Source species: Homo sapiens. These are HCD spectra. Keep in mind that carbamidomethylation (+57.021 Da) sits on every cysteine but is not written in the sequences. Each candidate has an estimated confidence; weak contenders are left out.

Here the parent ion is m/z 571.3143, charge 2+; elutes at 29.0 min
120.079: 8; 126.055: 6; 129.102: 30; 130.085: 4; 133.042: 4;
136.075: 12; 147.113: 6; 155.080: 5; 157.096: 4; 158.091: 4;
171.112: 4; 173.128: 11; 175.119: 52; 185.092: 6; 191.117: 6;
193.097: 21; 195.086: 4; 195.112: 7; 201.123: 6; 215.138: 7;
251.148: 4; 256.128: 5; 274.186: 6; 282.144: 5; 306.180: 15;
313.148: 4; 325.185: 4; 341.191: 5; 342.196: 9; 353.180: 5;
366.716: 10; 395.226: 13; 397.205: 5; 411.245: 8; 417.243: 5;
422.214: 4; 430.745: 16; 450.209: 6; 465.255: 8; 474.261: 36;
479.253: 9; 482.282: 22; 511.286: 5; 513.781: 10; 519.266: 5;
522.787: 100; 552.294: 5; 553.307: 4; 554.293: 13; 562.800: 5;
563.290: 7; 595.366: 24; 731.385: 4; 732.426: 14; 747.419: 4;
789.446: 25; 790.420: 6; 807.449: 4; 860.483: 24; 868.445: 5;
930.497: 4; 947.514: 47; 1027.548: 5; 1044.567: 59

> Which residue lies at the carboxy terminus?
That is arginine (R).

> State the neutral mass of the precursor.
M = (m/z − 1.00728) × 2 = 1140.614 Da.

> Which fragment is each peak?
175.12: y1 | 274.19: y2 | 411.25: y3 | 482.28: y4 | 595.37: y5 | 732.43: y6 | 366.72: y6^2 | 789.45: y7 | 395.23: y7^2 | 860.48: y8 | 430.75: y8^2 | 947.51: y9 | 474.26: y9^2 | 1044.57: y10 | 522.79: y10^2 | 195.11: b2 | 282.14: b3 | 353.18: b4 | 731.39: b8 | 868.45: b9 | 158.09: y1-NH3 | 465.26: y4-NH3 | 1027.55: y10-NH3 | 513.78: y10-H2O^2 | 325.19: a4 | 562.80: prec-NH3^2 | 157.10: internal-PS-CO | 185.09: internal-PS | 195.09: internal-GH | 251.15: internal-HL | 256.13: internal-PSA | 313.15: internal-PSAG | 450.21: internal-PSAGH | 563.29: internal-PSAGHL

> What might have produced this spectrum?
PPSAGHLAHVR
Confidence in the match: 99%

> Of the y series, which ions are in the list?
y1, y2, y3, y4, y5, y6, y7, y8, y9 and y10.

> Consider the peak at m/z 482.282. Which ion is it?
The ion observed at m/z 482.282 is y4. It represents the last 4 residues (AHVR), charge 1+.

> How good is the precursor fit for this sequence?
Calculated m/z: 571.3149; error: -1.0 ppm.

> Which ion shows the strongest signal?
The peak at m/z 522.787 belongs to y10^2, i.e. the last 10 residues (PSAGHLAHVR), charge 2+.